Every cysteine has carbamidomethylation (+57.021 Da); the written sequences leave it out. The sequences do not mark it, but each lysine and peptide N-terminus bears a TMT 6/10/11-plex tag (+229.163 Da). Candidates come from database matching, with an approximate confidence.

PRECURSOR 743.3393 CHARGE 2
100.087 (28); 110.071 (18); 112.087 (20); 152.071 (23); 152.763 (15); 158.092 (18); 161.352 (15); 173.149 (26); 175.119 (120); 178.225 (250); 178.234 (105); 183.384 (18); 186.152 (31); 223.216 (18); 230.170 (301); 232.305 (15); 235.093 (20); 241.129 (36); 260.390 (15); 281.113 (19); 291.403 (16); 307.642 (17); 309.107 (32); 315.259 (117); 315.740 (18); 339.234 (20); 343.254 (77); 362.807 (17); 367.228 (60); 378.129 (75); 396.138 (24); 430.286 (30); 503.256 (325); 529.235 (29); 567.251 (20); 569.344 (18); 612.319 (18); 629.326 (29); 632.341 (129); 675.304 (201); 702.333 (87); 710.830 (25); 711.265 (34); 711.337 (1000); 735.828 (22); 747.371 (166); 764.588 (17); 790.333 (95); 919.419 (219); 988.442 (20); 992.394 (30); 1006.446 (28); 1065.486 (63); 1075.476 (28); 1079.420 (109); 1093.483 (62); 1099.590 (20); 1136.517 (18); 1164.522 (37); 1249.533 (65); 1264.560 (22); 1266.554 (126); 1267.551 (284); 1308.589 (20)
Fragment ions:
175.119 → y_1 +R
567.251 → y_5
343.254 → b_1 +L
430.286 → b_2 +S
632.341 → b_4 +SD
747.371 → b_5 +D
919.419 → b_7 +GD
1006.446 → b_8 +S
1093.483 → b_9 +S
1164.522 → b_10 +A
158.092 → y_1-NH3
503.256 → y_5-CH4SO
675.304 → y_7-CH4SO
790.333 → y_8-CH4SO
992.394 → y_10-CH4SO
1079.420 → y_11-CH4SO
988.442 → b_8-H2O
1075.476 → b_9-H2O
315.259 → a_1
1065.486 → a_9
1136.517 → a_10
711.337 → parent-CH4SO(2+)
112.087 → imm R-NH3
230.170 → tag ion
Interpretation: LSSDDGDSSAM(+15.99)R (confidence 0.99)
Calculated monoisotopic mass: 1484.6616 Da
Source protein: Nipped-B protein (Nipbl, A0A0G2K0J4)
Position in protein: 254-265
Organism: Rattus norvegicus
Order not shown by the fragments: S3-D4, G6-D7

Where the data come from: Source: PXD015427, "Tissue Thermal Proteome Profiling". Source species: Rattus norvegicus. Protease: trypsin. For these measurements the instrument was Q Exactive and fragmentation was done by HCD.